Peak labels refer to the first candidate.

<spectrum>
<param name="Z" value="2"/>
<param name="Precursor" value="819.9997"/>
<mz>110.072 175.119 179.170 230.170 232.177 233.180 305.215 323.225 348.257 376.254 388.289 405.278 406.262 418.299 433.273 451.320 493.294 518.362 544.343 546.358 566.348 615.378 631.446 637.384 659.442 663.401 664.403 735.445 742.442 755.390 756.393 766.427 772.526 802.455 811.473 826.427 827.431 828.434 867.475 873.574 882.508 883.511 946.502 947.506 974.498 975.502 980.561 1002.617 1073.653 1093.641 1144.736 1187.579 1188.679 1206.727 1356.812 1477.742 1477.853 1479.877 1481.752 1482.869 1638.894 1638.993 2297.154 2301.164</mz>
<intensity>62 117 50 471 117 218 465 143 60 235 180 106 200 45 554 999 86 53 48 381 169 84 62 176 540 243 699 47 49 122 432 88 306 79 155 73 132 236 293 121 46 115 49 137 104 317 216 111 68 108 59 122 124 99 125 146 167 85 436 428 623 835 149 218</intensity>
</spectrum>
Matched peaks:
  451.320 y1+
  1638.993 parent+
  433.273 b1+
  659.442 b3+
  305.215 intact tag
  546.358 b2+
  772.526 b4+
  867.475 y5+
  980.561 y6+
  637.384 y3+
  566.348 y2+
  1188.679 b8+
  873.574 b5+
  1002.617 b6+
  1093.641 y7+
  405.278 a1+
  1206.727 y8+
  766.427 y4+
  1073.653 b7+
  631.446 a3+
  518.362 a2+
Peptide call: (+304.21)-QLLITQ(+0.98)ADK(+304.21) (prob. 0.99)
Theoretical neutral mass: 1637.9849 Da
Error: -0.0 ppm
Matched intensity: 43%
Backbone bonds with an ion: 8 of 8
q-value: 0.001
Source protein: Myosin regulatory light chain 2, atrial isoform (MYL7, A0A9F2N141)
Position in protein: 128-136
Taxon: Python bivittatus

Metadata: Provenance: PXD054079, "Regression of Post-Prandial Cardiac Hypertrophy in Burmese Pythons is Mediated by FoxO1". Taxonomy: Python bivittatus. Sample details: material: heart ventricle tissue; mixed: pooled feeding timepoints (TMT multiplex). Digestion of the proteins employed trypsin. Note that the instrument was Q Exactive HF-X. Multiply charged fragments may be listed at their singly charged m/z, since the data were charge-deconvoluted.